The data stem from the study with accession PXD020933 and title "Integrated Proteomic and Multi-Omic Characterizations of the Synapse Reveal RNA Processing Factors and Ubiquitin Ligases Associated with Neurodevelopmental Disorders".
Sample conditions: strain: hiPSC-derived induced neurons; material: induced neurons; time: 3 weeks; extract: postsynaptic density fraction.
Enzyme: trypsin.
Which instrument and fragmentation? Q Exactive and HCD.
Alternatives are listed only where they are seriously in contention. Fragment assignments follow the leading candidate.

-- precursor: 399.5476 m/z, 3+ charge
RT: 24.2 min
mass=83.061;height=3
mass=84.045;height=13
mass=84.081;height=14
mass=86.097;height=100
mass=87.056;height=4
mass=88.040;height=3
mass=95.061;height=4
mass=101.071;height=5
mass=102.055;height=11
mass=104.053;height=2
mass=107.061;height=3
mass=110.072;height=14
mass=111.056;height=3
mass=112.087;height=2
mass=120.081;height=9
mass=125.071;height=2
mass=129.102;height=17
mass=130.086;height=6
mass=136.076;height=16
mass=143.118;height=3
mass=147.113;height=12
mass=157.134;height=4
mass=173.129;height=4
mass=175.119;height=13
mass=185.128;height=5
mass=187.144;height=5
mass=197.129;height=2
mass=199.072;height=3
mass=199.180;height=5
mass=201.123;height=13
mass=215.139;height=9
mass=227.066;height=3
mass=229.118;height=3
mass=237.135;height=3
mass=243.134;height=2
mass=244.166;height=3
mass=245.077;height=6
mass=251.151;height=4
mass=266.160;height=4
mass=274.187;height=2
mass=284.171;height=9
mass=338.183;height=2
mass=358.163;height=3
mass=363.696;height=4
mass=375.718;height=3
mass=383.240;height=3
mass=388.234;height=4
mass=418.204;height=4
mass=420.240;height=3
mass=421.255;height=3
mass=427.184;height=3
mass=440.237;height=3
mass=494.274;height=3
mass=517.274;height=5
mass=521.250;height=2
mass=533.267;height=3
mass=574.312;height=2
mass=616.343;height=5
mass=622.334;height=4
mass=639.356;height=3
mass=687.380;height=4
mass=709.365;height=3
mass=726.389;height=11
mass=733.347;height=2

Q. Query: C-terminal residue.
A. K, lysine.

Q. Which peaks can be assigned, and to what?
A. y1 +K at 147.113, y2 +H at 284.171, y3 +V at 383.240, y5 +QQ at 639.356, y6 +S at 726.389, y6²⁺ at 363.696, y7²⁺ +L at 420.240, b2 +IE at 243.134, b3 +D at 358.163, y1-H2O at 129.102, y1-NH3 at 130.086, y2-H2O at 266.160, y4-NH3 at 494.274, y5-NH3 at 622.334, y6-NH3 at 709.365, y9-H2O²⁺ at 533.267, a2 at 215.139, int(LS-CO) at 173.129, int(LS) at 201.123, int(ED-H2O) at 227.066, int(DL) at 229.118, int(VH) at 237.135, int(ED) at 245.077, imm E-H2O at 84.045, imm K-NH3 at 84.081, imm L/I at 86.097, imm D at 88.040, imm Q at 101.071, imm E at 102.055, imm H at 110.072

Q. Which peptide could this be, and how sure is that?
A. IEDLSQQVHK, very strong

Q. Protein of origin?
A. NAC-alpha domain-containing protein 1 (NACAD, O15069, Homo sapiens), residues 1469 to 1478 (other genes whose proteins hold it: 1).